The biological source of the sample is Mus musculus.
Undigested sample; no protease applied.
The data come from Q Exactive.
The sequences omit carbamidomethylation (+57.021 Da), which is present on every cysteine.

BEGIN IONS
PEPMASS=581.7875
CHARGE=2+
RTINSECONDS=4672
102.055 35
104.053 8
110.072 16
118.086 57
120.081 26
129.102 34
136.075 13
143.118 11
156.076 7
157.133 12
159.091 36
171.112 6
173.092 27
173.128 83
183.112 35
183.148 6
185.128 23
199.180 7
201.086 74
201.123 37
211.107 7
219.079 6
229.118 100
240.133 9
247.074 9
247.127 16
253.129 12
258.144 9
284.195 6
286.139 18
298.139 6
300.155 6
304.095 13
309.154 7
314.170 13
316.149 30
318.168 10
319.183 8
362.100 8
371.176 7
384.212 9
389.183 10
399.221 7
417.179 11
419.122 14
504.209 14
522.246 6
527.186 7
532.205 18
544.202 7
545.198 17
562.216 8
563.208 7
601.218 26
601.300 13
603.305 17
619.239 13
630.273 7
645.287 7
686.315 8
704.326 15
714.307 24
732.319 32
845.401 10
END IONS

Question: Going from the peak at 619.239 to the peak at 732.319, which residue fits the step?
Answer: Delta = 113.080; match: leucine or isoleucine (L/I) (residue mass 113.084).

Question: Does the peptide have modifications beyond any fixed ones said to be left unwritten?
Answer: None to report.

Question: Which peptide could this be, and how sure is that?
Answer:
  SLDMDGIIAEV [0.99]

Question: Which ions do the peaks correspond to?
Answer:
imm. E 102.055
imm. M 104.053
y1 118.086
int. GI-CO 143.118
int. IA-CO 157.133
int. GI 171.112
int. AE-CO 173.092
a2 173.128
b2-H2O 183.112
int. IA 185.128
int. AE 201.086
b2 201.123
int. DM-CO 219.079
y2-H2O 229.118
int. DM 247.074
y2 247.127
int. GII 284.195
int. DGI 286.139
b3-H2O 298.139
y3-H2O 300.155
int. MDG 304.095
int. IAE 314.170
b3 316.149
y3 318.168
int. DMD 362.100
int. DGII 399.221
int. MDGI 417.179
int. DMDG 419.122
b5-H2O 544.202
b5 562.216
b6-H2O 601.218
b6 619.239
a7 704.326
b7-H2O 714.307
b7 732.319
b8 845.401